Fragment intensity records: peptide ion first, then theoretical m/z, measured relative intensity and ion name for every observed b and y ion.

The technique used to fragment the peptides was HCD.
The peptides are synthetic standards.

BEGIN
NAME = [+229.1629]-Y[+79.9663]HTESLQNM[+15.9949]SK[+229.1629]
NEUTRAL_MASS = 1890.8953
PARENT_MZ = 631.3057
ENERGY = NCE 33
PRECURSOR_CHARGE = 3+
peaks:
305.63[6] b2 2+
305.68[7] y3 2+
356.16[10] b3 2+
362.70[14] y4 2+
376.28[47] y1
420.68[70] b4 2+
426.73[14] y5 2+
463.31[96] y2
464.19[100] b5 2+
473.20[8] b1
483.27[5] y6 2+
520.74[34] b6 2+
584.77[73] b7 2+
641.79[45] b8 2+
711.31[6] b3
715.30[13] b9 2+
724.39[67] y4
840.35[24] b4
852.44[20] y5
927.38[11] b5
1040.47[12] b6
1052.56[5] y7
1168.52[12] b7
END

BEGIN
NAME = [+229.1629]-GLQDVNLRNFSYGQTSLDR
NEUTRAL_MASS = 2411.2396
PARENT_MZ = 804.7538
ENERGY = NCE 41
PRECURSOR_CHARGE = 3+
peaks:
175.12[88] y1
202.12[1] y3 2+
287.19[35] b1
290.15[7] y2
400.28[32] b2
403.23[4] y3
470.23[2] y8 2+
490.26[7] y4
528.33[21] b3
563.33[3] b8 2+
591.31[5] y5
620.35[4] b9 2+
643.36[100] b4
693.89[2] b10 2+
719.37[2] y6
737.40[4] b11 2+
742.43[14] b5
776.39[9] y7
847.45[2] b13 2+
856.47[23] b6
885.45[1] y15 2+
939.45[4] y8
969.56[4] b7
1026.49[5] y9
1173.55[4] y10
1287.60[3] y11
END

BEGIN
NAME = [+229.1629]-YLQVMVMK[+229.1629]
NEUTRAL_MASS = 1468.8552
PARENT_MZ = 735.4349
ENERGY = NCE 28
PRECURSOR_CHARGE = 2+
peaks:
376.28[63] y1
393.23[90] b1
506.32[71] b2
507.32[64] y2
606.38[43] y3
634.38[80] b3
733.44[71] b4
737.43[100] y4
836.49[50] y5
864.49[40] b5
963.55[35] b6
964.55[54] y6
1077.64[38] y7
1094.59[18] b7
END